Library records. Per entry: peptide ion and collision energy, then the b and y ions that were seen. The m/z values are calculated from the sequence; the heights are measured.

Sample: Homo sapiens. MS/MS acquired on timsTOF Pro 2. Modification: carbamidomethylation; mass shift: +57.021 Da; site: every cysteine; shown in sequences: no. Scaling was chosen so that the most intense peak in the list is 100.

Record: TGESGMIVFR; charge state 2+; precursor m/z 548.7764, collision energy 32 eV
<p m="995.498" h="51"/> y(9)
<p m="938.476" h="43"/> y(8)
<p m="809.434" h="100"/> y(7)
<p m="722.402" h="41"/> y(6)
<p m="676.297" h="46"/> b(7)
<p m="665.380" h="26"/> y(5)
<p m="563.213" h="29"/> b(6)
<p m="534.340" h="36"/> y(4)
<p m="421.256" h="34"/> y(3)
<p m="375.151" h="47"/> b(4)
<p m="322.187" h="33"/> y(2)
<p m="288.119" h="35"/> b(3)

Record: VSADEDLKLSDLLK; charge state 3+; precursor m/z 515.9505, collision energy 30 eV
<p m="1288.699" h="20"/> y(11)
<p m="1173.672" h="27"/> y(10)
<p m="1173.563" h="14"/> b(11)
<p m="1044.630" h="11"/> y(9)
<p m="929.603" h="21"/> y(8)
<p m="816.519" h="13"/> y(7)
<p m="730.325" h="21"/> b(7)
<p m="723.888" h="100"/> y(13)^2+
<p m="688.424" h="54"/> y(6)
<p m="680.372" h="22"/> y(12)^2+
<p m="644.853" h="45"/> y(11)^2+
<p m="587.340" h="10"/> y(10)^2+
<p m="575.340" h="21"/> y(5)
<p m="502.214" h="22"/> b(5)
<p m="488.308" h="23"/> y(4)
<p m="465.305" h="43"/> y(8)^2+
<p m="408.763" h="22"/> y(7)^2+
<p m="373.172" h="22"/> b(4)
<p m="260.197" h="36"/> y(2)

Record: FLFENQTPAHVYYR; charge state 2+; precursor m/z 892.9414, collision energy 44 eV
<p m="1524.723" h="40"/> y(12)
<p m="1447.700" h="50"/> b(12)
<p m="1377.655" h="47"/> y(11)
<p m="1284.637" h="100"/> b(11)
<p m="1248.612" h="40"/> y(10)
<p m="1185.569" h="28"/> b(10)
<p m="1134.569" h="80"/> y(9)
<p m="1006.510" h="72"/> y(8)
<p m="905.463" h="87"/> y(7)
<p m="880.420" h="69"/> b(7)
<p m="808.410" h="56"/> y(6)
<p m="779.372" h="24"/> b(6)
<p m="737.373" h="49"/> y(5)
<p m="651.314" h="51"/> b(5)
<p m="600.314" h="88"/> y(4)
<p m="537.271" h="43"/> b(4)
<p m="501.246" h="85"/> y(3)
<p m="408.228" h="80"/> b(3)
<p m="338.182" h="40"/> y(2)
<p m="261.160" h="87"/> b(2)

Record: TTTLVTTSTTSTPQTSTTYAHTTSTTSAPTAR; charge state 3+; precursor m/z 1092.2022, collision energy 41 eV
<p m="1666.803" h="5"/> y(16)
<p m="1380.656" h="89"/> b(27)^2+
<p m="1380.152" h="16"/> y(27)^2+
<p m="1329.628" h="24"/> y(26)^2+
<p m="1279.104" h="39"/> y(25)^2+
<p m="1236.093" h="42"/> b(24)^2+
<p m="1235.588" h="35"/> y(24)^2+
<p m="1185.064" h="39"/> y(23)^2+
<p m="1142.053" h="32"/> b(22)^2+
<p m="1134.541" h="14"/> y(22)^2+
<p m="1094.558" h="26"/> b(11)
<p m="1093.548" h="79"/> y(11)
<p m="1091.529" h="55"/> b(21)^2+
<p m="1091.025" h="51"/> y(21)^2+
<p m="1040.501" h="43"/> y(20)^2+
<p m="1007.526" h="14"/> b(10)
<p m="992.501" h="61"/> y(10)
<p m="991.974" h="19"/> y(19)^2+
<p m="906.478" h="52"/> b(9)
<p m="805.430" h="58"/> b(8)
<p m="804.421" h="35"/> y(8)
<p m="718.398" h="26"/> b(7)
<p m="651.326" h="100"/> y(13)^2+
<p m="516.303" h="36"/> b(5)
<p m="515.294" h="71"/> y(5)
<p m="444.257" h="49"/> y(4)
<p m="417.234" h="36"/> b(4)

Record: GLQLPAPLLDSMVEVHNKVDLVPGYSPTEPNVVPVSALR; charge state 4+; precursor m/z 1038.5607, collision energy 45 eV
<p m="1387.233" h="79"/> b(26)^2+
<p m="1378.769" h="22"/> y(13)
<p m="1344.229" h="35"/> y(25)^2+
<p m="1185.149" h="54"/> b(22)^2+
<p m="1055.563" h="28"/> y(20)^2+
<p m="1051.626" h="49"/> y(10)
<p m="954.573" h="55"/> y(9)
<p m="903.566" h="37"/> b(9)
<p m="891.973" h="34"/> y(17)^2+
<p m="840.530" h="22"/> y(8)
<p m="741.462" h="40"/> y(7)
<p m="733.404" h="95"/> y(14)^2+
<p m="689.888" h="92"/> y(13)^2+
<p m="642.393" h="73"/> y(6)
<p m="580.345" h="43"/> b(6)
<p m="545.341" h="36"/> y(5)
<p m="526.317" h="69"/> y(10)^2+
<p m="509.308" h="100"/> b(5)
<p m="446.272" h="69"/> y(4)
<p m="412.255" h="48"/> b(4)
<p m="321.700" h="97"/> y(6)^2+
<p m="299.171" h="32"/> b(3)

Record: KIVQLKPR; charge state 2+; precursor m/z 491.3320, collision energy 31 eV
<p m="853.562" h="36"/> y(7)
<p m="740.478" h="100"/> y(6)
<p m="710.492" h="38"/> b(6)
<p m="641.409" h="90"/> y(5)
<p m="582.397" h="49"/> b(5)
<p m="513.351" h="47"/> y(4)
<p m="400.267" h="21"/> y(3)
<p m="341.255" h="31"/> b(3)
<p m="272.172" h="25"/> y(2)
<p m="242.186" h="45"/> b(2)